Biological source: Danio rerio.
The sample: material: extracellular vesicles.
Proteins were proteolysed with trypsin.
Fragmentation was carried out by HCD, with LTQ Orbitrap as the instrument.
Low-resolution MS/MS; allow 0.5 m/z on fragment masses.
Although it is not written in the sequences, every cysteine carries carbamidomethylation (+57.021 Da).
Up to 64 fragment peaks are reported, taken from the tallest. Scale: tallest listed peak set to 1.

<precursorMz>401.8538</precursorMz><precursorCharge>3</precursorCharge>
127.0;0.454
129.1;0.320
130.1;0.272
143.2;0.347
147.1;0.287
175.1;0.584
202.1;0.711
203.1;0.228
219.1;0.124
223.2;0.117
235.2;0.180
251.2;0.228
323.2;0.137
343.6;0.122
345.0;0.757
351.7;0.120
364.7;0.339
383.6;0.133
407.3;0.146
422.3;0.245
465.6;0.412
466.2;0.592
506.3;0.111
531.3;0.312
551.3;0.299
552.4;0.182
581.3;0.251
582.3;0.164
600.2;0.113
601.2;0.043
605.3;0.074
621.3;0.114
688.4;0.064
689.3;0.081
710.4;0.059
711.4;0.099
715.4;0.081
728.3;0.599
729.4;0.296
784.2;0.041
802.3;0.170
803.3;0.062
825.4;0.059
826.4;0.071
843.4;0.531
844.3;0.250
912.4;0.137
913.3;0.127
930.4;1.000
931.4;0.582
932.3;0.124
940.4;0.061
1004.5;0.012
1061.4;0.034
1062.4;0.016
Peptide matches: {"AAMSDFDRYK": "99%"}
Mods: none
Monoisotopic mass: 1202.5390 Da
Precursor error: +0.5 ppm
Share of listed intensity explained: 52%
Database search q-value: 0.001
From protein: Large ribosomal subunit protein eL14 (rpl14, Q6DRN7)
Residues: 102-111
Peaks accounted for:
127.0;0.454 ?
129.1;0.320 y1-H2O
130.1;0.272 ?
143.2;0.347 b2
147.1;0.287 y1
175.1;0.584 ?
202.1;0.711 ?
203.1;0.228 ?
219.1;0.124 ?
223.2;0.117 ?
235.2;0.180 ?
251.2;0.228 ?
323.2;0.137 ?
343.6;0.122 ?
345.0;0.757 ?
351.7;0.120 ?
364.7;0.339 y5²⁺
383.6;0.133 ?
407.3;0.146 ?
422.3;0.245 y6²⁺
465.6;0.412 y7²⁺
466.2;0.592 y3
506.3;0.111 ?
531.3;0.312 y8²⁺
551.3;0.299 ?
552.4;0.182 ?
581.3;0.251 y4
582.3;0.164 ?
600.2;0.113 ?
601.2;0.043 ?
605.3;0.074 b6-H2O
621.3;0.114 ?
688.4;0.064 ?
689.3;0.081 ?
710.4;0.059 y5-H2O
711.4;0.099 ?
715.4;0.081 ?
728.3;0.599 y5
729.4;0.296 y5 iso1
784.2;0.041 ?
802.3;0.170 ?
803.3;0.062 ?
825.4;0.059 y6-H2O
826.4;0.071 y6-NH3
843.4;0.531 y6
844.3;0.250 y6 iso1
912.4;0.137 y7-H2O
913.3;0.127 ?
930.4;1.000 y7
931.4;0.582 y7 iso1
932.3;0.124 ?
940.4;0.061 ?
1004.5;0.012 ?
1061.4;0.034 y8
1062.4;0.016 y8 iso1